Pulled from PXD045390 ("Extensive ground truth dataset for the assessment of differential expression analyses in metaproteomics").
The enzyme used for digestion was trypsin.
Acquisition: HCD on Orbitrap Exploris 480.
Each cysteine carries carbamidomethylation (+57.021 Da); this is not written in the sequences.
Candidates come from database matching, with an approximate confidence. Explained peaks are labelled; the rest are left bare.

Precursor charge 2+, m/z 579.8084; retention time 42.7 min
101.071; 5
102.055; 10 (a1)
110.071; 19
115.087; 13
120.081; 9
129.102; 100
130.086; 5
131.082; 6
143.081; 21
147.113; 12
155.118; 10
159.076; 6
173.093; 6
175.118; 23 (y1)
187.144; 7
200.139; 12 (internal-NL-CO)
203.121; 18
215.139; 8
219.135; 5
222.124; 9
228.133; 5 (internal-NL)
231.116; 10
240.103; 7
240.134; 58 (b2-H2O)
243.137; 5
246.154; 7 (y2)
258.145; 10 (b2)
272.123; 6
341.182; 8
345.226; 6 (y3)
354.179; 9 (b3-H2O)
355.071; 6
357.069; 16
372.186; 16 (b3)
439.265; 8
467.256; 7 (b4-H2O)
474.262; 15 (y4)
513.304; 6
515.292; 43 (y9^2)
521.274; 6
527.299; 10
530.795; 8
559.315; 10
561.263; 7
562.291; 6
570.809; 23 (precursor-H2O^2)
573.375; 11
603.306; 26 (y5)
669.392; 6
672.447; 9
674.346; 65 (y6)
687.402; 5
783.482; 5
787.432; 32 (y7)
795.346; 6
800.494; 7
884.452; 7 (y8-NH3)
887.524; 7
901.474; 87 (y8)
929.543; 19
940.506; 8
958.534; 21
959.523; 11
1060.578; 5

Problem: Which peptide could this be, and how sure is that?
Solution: EKNLAEEVAR
Confidence in the match: confident, 99%
Not ruled out: none close
Likely also present: VMEQVGAGIKK (2+), giving 147.113 y1, 231.116 b2, 573.375 y6, 800.494 y8, 929.543 y9, 1060.578 y10